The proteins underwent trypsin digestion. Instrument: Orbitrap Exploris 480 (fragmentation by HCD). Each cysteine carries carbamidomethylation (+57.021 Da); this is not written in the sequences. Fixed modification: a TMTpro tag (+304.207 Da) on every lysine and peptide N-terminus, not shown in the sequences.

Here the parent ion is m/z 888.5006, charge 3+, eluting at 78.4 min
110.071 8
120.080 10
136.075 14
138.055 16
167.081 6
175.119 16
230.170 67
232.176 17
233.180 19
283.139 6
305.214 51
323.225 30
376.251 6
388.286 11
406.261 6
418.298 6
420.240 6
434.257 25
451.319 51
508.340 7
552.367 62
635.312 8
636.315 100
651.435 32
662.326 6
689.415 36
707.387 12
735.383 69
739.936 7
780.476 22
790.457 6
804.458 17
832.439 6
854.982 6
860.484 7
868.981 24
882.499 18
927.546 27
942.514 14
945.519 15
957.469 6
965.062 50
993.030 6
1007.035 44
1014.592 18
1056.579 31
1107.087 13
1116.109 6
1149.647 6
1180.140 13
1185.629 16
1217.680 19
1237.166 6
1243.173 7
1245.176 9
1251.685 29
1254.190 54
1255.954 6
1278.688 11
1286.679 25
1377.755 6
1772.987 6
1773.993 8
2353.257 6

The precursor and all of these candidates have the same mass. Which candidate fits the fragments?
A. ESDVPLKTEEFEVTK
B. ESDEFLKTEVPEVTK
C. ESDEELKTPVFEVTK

Final answer: A, ESDVPLKTEEFEVTK.

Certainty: 0.99
Fragment matches:
- 636.315: b3
- 735.383: b4
- 552.367: y2
- 305.214: whole tag
- 451.319: y1
- 965.062: y11^2
- 1007.035: b12^2
- 689.415: b7^2
- 651.435: y3
- 1056.579: y6
- 927.546: y5
- 1286.679: y8
- 434.257: b1
- 868.981: b10^2
- 780.476: y4
- 1014.592: y12^2
- 882.499: precursor-H2O^3
- 804.458: b9^2
- 1185.629: y7
- 945.519: b6
- 942.514: b11^2
- 1107.087: b14^2
- 707.387: a4
- 120.080: imm(F)
- 739.936: b8^2
- 406.261: a1
- 832.439: b5